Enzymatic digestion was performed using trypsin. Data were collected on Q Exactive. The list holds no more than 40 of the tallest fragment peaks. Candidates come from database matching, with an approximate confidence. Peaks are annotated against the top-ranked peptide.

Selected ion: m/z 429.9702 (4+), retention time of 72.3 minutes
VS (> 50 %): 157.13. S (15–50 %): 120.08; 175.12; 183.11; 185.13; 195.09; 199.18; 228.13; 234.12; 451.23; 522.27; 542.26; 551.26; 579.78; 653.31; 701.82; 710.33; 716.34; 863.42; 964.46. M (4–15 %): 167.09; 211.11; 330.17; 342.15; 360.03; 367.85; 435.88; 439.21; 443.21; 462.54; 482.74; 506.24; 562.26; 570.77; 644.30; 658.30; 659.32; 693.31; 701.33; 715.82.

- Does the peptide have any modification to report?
  None.

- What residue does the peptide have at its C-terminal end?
  Arginine (R).

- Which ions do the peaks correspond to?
  175.12 = y1 | 451.23 = y3 | 522.27 = y4 | 659.32 = y5 | 330.17 = y5++ | 716.34 = y6 | 863.42 = y7 | 964.46 = y8 | 482.74 = y8++ | 551.26 = y9++ | 367.85 = y9+++ | 579.78 = y10++ | 653.31 = y11++ | 435.88 = y11+++ | 710.33 = y12++ | 185.13 = b2 | 542.26 = y9-H2O++ | 570.77 = y10-H2O++ | 644.30 = y11-H2O++ | 701.33 = y12-H2O++ | 701.82 = y12-NH3++ | 157.13 = a2 | 167.09 = int. GH-CO | 195.09 = int. GH | 228.13 = int. LN | 342.15 = int. FGH | 443.21 = int. FGHT | 120.08 = immonium F

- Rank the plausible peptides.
  ALLNFGHTFGHAFER (0.99)

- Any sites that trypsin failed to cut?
  None were missed.